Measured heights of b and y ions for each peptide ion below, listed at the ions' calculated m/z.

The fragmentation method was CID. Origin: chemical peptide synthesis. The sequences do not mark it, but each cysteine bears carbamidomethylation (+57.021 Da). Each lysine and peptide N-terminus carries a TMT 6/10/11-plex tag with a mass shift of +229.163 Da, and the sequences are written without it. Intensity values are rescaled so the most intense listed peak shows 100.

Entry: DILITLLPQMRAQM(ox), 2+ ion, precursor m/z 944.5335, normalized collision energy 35
- x=345.197 y=27.8 b(1)+
- x=458.281 y=29.6 b(2)+
- x=521.250 y=1.9 y(4)+
- x=571.365 y=59.3 b(3)+
- x=652.291 y=1.9 y(5)+
- x=684.449 y=59.3 b(4)+
- x=762.463 y=13.0 b(11)++
- x=780.349 y=1.9 y(6)+
- x=785.497 y=35.2 b(5)+
- x=797.981 y=5.6 b(12)++
- x=862.010 y=61.1 b(13)++
- x=877.402 y=100.0 y(7)+
- x=898.581 y=53.7 b(6)+
- x=990.486 y=38.9 y(8)+
- x=1011.665 y=90.7 b(7)+
- x=1103.570 y=16.7 y(9)+
- x=1204.618 y=40.7 y(10)+
- x=1317.702 y=18.5 y(11)+
- x=1367.817 y=11.1 b(10)+
- x=1430.786 y=11.1 y(12)+
- x=1543.870 y=7.4 y(13)+
- x=1594.955 y=1.9 b(12)+

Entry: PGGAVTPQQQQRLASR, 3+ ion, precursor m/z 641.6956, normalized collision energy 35
- x=262.151 y=4.9 y(2)+
- x=333.188 y=7.3 y(3)+
- x=384.244 y=9.8 b(2)+
- x=429.749 y=4.9 y(7)++
- x=441.266 y=12.2 b(3)+
- x=446.272 y=14.6 y(4)+
- x=493.778 y=4.9 y(8)++
- x=512.303 y=43.9 b(4)+
- x=557.807 y=2.4 y(9)++
- x=606.334 y=21.9 y(10)++
- x=611.371 y=61.0 b(5)+
- x=656.858 y=9.8 y(11)++
- x=706.392 y=14.6 y(12)++
- x=712.419 y=87.8 b(6)+
- x=730.432 y=4.9 y(6)+
- x=739.407 y=21.9 b(12)++
- x=741.910 y=12.2 y(13)++
- x=770.421 y=21.9 y(14)++
- x=795.949 y=17.1 b(13)++
- x=798.932 y=26.8 y(15)++
- x=809.472 y=2.4 b(7)+
- x=831.468 y=36.6 b(14)++
- x=858.490 y=2.4 y(7)+
- x=874.984 y=100.0 b(15)++
- x=937.530 y=9.8 b(8)+
- x=1065.589 y=4.9 b(9)+
- x=1211.660 y=2.4 y(10)+

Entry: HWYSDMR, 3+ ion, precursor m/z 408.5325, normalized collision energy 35
- x=175.119 y=3.0 y(1)+
- x=184.118 y=2.0 b(1)++
- x=277.158 y=21.0 b(2)++
- x=306.159 y=100.0 y(2)+
- x=336.145 y=4.0 y(5)++
- x=358.690 y=17.0 b(3)++
- x=367.229 y=52.0 b(1)+
- x=402.206 y=1.0 b(4)++
- x=421.186 y=11.0 y(3)+
- x=429.184 y=6.0 y(6)++
- x=459.719 y=99.0 b(5)++
- x=508.218 y=44.0 y(4)+
- x=525.239 y=2.0 b(6)++
- x=553.308 y=25.0 b(2)+
- x=671.282 y=17.0 y(5)+
- x=857.361 y=1.0 y(6)+

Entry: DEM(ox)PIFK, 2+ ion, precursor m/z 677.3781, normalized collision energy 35
- x=345.197 y=45.0 b(1)+
- x=376.276 y=28.0 y(1)+
- x=474.240 y=71.0 b(2)+
- x=523.344 y=37.0 y(2)+
- x=621.275 y=40.0 b(3)+
- x=636.428 y=29.0 y(3)+
- x=718.328 y=1.0 b(4)+
- x=733.481 y=100.0 y(4)+
- x=831.412 y=13.0 b(5)+
- x=880.516 y=28.0 y(5)+
- x=978.480 y=14.0 b(6)+
- x=1009.559 y=16.0 y(6)+